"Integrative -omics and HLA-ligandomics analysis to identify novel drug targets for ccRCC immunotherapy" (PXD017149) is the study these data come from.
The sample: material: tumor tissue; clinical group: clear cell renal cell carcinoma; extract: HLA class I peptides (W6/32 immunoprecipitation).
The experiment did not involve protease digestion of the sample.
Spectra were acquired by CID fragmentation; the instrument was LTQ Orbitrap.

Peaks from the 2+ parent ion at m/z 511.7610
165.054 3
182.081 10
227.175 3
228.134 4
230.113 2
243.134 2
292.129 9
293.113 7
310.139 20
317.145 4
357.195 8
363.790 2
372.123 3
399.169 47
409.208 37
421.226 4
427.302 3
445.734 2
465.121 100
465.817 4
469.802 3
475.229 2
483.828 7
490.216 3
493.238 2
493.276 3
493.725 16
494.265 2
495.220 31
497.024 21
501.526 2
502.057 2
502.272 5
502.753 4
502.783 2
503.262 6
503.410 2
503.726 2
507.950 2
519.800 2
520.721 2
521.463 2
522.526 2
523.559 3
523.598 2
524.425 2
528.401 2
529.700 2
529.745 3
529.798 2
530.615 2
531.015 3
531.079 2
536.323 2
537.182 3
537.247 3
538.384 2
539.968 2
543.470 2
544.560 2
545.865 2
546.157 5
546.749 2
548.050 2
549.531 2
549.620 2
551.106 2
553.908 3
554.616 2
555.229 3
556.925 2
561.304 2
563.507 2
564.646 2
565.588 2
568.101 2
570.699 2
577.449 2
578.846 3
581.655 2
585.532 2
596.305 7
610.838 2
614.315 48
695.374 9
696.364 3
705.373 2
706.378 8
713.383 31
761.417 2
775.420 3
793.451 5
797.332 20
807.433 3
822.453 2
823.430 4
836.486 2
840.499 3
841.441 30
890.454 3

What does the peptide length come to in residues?
Number of residues: 9.

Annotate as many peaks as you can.
y1: 182.081
y2: 310.139
y3: 409.208
y6: 706.378
b2: 230.113
b3: 317.145
b6: 614.315
b7: 713.383
b8: 841.441
y2-H2O: 292.129
y2-NH3: 293.113
b6-H2O: 596.305
b7-H2O: 695.374
b8-H2O: 823.430
p-H2O^2: 502.753

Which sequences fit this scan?
TQSPSLVQY (confidence 99%)

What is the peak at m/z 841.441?
The identity of the m/z 841.441 peak is b8: the first 8 residues (TQSPSLVQ), charge 1+.

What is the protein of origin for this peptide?
Ubiquitin-associated protein 2-like (UBAP2L, Q14157), residues 396 to 404.

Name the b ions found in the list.
b2, b3, b6, b7 and b8.

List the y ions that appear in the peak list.
y1, y2, y3 and y6.